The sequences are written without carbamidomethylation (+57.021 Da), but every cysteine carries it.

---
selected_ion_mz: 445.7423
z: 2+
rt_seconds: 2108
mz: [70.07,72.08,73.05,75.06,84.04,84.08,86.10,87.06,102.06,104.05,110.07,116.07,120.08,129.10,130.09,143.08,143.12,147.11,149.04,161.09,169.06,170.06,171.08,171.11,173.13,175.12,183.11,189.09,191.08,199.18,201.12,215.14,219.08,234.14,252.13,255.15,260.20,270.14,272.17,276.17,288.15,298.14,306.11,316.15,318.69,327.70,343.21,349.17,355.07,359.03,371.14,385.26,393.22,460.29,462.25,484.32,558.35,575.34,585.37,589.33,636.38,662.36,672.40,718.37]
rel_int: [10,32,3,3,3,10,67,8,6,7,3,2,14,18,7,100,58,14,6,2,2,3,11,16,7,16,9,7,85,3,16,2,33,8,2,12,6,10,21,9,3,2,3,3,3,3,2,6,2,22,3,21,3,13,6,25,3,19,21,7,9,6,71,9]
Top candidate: SMSTVIPR [very strong, 99%]
Modifications: none
Mass error: +1.0 ppm
Share of listed intensity explained: 54%
Bond coverage: 6 of 7
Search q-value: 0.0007
Stretches of unproven order: S1-M2
Peak labels: 70.07 = imm P, 72.08 = imm V, 86.10 = imm L/I, 104.05 = imm M, 161.09 = internal ST-CO, 171.08 = internal ST-H2O, 173.13 = internal TV-CO, 175.12 = y1, 183.11 = internal TV-H2O, 189.09 = internal ST, 191.08 = a2, 201.12 = internal TV, 219.08 = b2, 255.15 = y2-NH3, 270.14 = internal STV-H2O, 272.17 = y2, 288.15 = internal STV, 306.11 = b3, 327.70 = y6-H2O^2, 385.26 = y3, 393.22 = y7-H2O^2, 484.32 = y4, 585.37 = y5, 672.40 = y6

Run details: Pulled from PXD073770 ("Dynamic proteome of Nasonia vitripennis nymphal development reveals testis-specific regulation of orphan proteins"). Species of origin: Nasonia vitripennis. Enzymatic digestion was performed using trypsin. The instrument in this experiment was Q Exactive HF.